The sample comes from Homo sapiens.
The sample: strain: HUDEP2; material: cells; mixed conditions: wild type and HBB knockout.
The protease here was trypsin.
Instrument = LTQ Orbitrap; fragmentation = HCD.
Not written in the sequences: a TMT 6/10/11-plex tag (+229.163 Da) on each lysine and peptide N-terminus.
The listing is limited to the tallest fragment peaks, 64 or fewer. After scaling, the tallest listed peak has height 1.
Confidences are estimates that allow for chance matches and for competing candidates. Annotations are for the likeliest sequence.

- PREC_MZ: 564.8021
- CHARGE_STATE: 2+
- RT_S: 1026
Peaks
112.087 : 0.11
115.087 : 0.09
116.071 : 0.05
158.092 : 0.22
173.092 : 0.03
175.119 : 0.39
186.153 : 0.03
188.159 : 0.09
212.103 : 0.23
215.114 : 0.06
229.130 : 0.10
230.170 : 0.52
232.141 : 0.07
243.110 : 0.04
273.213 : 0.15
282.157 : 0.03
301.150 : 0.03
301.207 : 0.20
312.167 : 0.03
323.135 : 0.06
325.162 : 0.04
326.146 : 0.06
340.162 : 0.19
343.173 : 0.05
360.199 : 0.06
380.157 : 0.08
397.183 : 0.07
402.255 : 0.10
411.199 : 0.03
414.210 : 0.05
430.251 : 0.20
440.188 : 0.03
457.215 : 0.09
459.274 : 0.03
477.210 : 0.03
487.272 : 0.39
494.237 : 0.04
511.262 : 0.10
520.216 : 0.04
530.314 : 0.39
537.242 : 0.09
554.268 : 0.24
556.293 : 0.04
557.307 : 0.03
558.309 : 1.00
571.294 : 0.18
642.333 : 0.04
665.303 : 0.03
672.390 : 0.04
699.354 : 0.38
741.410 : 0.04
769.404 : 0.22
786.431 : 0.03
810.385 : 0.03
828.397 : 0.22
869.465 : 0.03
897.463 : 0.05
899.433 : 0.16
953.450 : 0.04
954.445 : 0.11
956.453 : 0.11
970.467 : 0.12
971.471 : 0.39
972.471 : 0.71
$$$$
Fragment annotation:
175.119  y1
232.141  y2
360.199  y3
571.294  y5
642.333  y6
699.354  y7
828.397  y8
301.207  b1
430.251  b2
487.272  b3
558.309  b4
769.404  b6
897.463  b7
158.092  y1-NH3
215.114  y2-NH3
343.173  y3-NH3
457.215  y4-NH3
554.268  y5-NH3
810.385  y8-H2O
273.213  a1
402.255  a2
459.274  a3
530.314  a4
741.410  a6
869.465  a7
556.293  precursor-NH3++
212.103  int. PN
243.110  int. NQ
340.162  int. PNQ
397.183  int. PNQG
411.199  int. APNQ
112.087  immonium R-NH3
230.170  cleaved tag
Proposed sequence: AEGAPNQGR (99%)
PTMs: only the fixed ones | Chemical formula: C43[13C]4H78N15[15N]O16 | Precursor error: +0.9 ppm | Bond coverage: 7 of 8 | Source protein: Ribosome-binding protein 1 (RRBP1, Q9P2E9) | Residues: 212-220 | Observed mass: 1127.590 Da